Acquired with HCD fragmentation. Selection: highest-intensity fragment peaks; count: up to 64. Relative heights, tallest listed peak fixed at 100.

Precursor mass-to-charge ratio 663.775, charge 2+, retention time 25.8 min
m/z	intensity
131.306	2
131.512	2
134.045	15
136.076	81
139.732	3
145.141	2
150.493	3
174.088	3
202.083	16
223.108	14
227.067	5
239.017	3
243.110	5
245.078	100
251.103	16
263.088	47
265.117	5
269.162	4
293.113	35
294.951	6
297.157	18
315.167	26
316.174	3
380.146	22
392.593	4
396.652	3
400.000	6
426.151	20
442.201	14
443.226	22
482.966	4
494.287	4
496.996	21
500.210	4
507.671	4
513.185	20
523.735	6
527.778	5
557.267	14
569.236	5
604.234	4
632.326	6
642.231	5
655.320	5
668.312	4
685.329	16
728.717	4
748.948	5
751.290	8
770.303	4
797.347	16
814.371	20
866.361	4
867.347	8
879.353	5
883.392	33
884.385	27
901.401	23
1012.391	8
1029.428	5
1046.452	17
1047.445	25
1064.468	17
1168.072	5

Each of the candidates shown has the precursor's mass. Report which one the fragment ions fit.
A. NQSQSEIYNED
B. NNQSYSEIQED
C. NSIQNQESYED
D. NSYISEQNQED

The answer is C. How many b and y ions match? 4 for A, 3 for B, 14 for C and 4 for D.

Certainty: 99%
Fragment assignments: 134.045 = y1; 136.076 = imm(Y); 174.088 = a2; 202.083 = b2; 223.108 = internal SY-CO; 243.110 = internal QN; 245.078 = y2-H2O; 251.103 = internal SY; 263.088 = y2; 265.117 = internal YE-CO; 293.113 = internal YE; 297.157 = b3-H2O; 315.167 = b3; 380.146 = internal ESY; 426.151 = y3; 443.226 = b4; 500.210 = internal QNQE; 513.185 = y4; 557.267 = b5; 642.231 = y5; 685.329 = b6; 797.347 = b7-NH3; 814.371 = b7; 883.392 = b8-H2O; 884.385 = b8-NH3; 901.401 = b8; 1012.391 = y8; 1046.452 = b9-H2O; 1047.445 = b9-NH3; 1064.468 = b9